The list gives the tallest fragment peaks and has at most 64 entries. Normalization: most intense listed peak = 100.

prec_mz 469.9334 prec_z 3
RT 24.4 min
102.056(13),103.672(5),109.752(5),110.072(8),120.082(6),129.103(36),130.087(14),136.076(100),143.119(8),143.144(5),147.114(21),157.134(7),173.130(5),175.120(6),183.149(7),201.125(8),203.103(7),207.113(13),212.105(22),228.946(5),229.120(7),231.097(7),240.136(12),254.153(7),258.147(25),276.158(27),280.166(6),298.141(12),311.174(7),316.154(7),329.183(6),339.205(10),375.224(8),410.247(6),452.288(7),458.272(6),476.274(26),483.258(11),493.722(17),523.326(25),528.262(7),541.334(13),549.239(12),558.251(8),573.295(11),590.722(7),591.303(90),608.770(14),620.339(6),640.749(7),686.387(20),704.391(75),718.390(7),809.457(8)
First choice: EKVLAYLDTVEK
Confidence: confident, 99%
Runners-up: none found
Modifications: none | Elemental formula: C64H106N14O21 | Calculated monoisotopic mass: 1406.7657 Da | Bonds covered: 8 of 11 | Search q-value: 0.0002 | Precursor neutral mass: 1406.778 Da | Residues the ladder does not order: E1-K2, V3-A5
Annotated peaks:
a1	102.056
y1-18	129.103
y1-17	130.087
Imm-Y	136.076
y1	147.114
int(TV-28)	173.130
int(TV)	201.125
int(LD)	229.120
b2-18	240.136
b2	258.147
y2	276.158
int(DTV-18)	298.141
int(DTV)	316.154
b3-18	339.205
y3	375.224
b4-18	452.288
y4-18	458.272
y4	476.274
b5-18	523.326
b5	541.334
y5-18	573.295
y5	591.303
b6-18	686.387
b6	704.391

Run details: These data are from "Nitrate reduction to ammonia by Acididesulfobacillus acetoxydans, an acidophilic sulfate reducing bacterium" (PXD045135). Sample origin: Acididesulfobacillus acetoxydans. Experimental condition: strain: DSM 29876; material: cells; medium: anoxic basal medium with glycerol and yeast extract; time: mid-exponential phase; treatment: sulfate as electron acceptor (20 mM sulfate). Protein digestion was performed with trypsin. Spectra were acquired by HCD fragmentation; the instrument was Orbitrap Exploris 480.